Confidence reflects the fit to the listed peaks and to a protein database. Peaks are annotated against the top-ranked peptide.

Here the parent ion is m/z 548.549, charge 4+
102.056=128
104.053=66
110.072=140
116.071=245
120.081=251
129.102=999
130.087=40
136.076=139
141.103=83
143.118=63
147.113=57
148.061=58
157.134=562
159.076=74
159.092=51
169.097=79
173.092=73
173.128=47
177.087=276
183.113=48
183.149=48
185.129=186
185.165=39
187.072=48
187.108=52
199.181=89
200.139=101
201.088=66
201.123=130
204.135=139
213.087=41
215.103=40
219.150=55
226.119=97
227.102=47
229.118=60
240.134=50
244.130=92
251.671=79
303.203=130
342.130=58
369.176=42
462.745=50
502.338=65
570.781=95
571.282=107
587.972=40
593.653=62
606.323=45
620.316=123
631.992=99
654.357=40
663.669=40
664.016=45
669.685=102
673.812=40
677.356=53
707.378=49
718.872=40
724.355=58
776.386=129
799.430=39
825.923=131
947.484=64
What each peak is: 102.06 = E immonium, 129.10 = y1-H2O, 130.09 = y1-NH3, 136.08 = Y immonium, 147.11 = y1, 157.13 = a2, 185.13 = b2, 187.11 = y2-NH3, 204.14 = y2, 251.67 = y5++, 303.20 = y3, 502.34 = y5, 593.65 = y15+++, 631.99 = y16+++, 654.36 = y11++, 669.69 = y17+++, 707.38 = y18+++, 718.87 = y12++, 724.36 = b12++, 776.39 = y13++, 825.92 = y14++, 947.48 = y16++
Hits:
1. ALIDKVDEERYDLEAKVGK: confident, 99%
Modifications: none
Monoisotopic mass: 2190.1532 Da
Cleavages seen: 13 of 18
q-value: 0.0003
Protein match: Troponin I (B9VJM2)
Residues whose order the peaks leave open: E9-D12, L13-E14, A15-K16

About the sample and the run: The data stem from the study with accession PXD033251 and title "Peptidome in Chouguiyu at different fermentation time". The sample was taken from Siniperca chuatsi. The sample: material: fermented fish (Chouguiyu); treatment: spontaneous fermentation; time: 8 days fermentation; extract: peptide extract (0.01 M HCl, ethanol deproteinised). The workflow contained no protease digestion step. The instrument in this experiment was Q Exactive HF; ions were fragmented by HCD.